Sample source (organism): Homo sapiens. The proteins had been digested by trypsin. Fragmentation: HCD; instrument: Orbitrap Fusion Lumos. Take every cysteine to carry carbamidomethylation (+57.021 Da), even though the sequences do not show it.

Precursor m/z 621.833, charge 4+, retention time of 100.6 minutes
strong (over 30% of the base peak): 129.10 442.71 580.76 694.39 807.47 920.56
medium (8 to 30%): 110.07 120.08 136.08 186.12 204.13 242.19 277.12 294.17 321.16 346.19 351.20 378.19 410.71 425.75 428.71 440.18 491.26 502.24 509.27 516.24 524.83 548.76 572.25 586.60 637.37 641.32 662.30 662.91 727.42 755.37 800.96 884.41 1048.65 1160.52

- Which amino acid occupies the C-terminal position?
  Lysine, i.e. K.

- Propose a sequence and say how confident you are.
  HRVTM(+15.99)NEFEYLKLLGKGTFGK (prob. 0.99)

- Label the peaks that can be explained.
  * 129.10 = y1-18
* 694.39 = y7
* 580.76 = b9(2+)
* 442.71 = b7(2+)
* 807.47 = y8
* 920.56 = y9
* 136.08 = immonium Y
* 378.19 = b6(2+)
* 509.27 = y5
* 662.30 = b10(2+)
* 120.08 = immonium F
* 516.24 = b8(2+)
* 1048.65 = y10
* 204.13 = y2
* 321.16 = b5(2+)
* 800.96 = y14(2+)
* 351.20 = y3
* 1160.52 = b9
* 884.41 = b7
* 110.07 = immonium H
* 242.19 = LK internal
* 277.12 = EF internal
* 662.91 = y12(2+)
* 524.83 = y10(2+)
* 572.25 = b9-17(2+)
* 294.17 = b2
* 637.37 = y6
* 491.26 = y5-18
* 440.18 = FEY internal
* 641.32 = b5
* 186.12 = y2-18
* 727.42 = y13(2+)
* 755.37 = b6

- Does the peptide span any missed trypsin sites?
  3 in total, after R2, K12 and K16.